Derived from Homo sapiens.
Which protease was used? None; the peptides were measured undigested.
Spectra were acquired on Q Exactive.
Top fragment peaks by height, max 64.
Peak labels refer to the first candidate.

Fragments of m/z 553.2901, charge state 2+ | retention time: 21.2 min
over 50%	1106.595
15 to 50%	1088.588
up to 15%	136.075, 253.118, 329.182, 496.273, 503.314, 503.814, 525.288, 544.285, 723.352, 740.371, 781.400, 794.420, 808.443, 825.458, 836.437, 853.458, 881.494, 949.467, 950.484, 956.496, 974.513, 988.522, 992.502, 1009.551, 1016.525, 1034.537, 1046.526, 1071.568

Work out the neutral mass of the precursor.
Taking the proton mass 1.00728 off the m/z and then multiplying by 2 gives 1104.566 Da.

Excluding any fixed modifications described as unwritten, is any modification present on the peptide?
No reportable modification.

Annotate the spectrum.
253.12: y2 +YA, 949.47: y8, 525.29: b4, 740.37: b6 +SQ, 853.46: b7 +L, 1016.53: b8 +Y, 723.35: b6-NH3, 836.44: b7-NH3, 988.52: a8, 544.29: precursor-H2O^2, 136.08: imm(Y)

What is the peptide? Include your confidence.
#1 RPRDSQLYA - almost certain, 99%

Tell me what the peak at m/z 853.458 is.
m/z 853.458: b7, the first 7 residues (RPRDSQL), charge 1+.

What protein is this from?
Small ribosomal subunit protein mS34 (MRPS34, P82930), residues 27 to 35.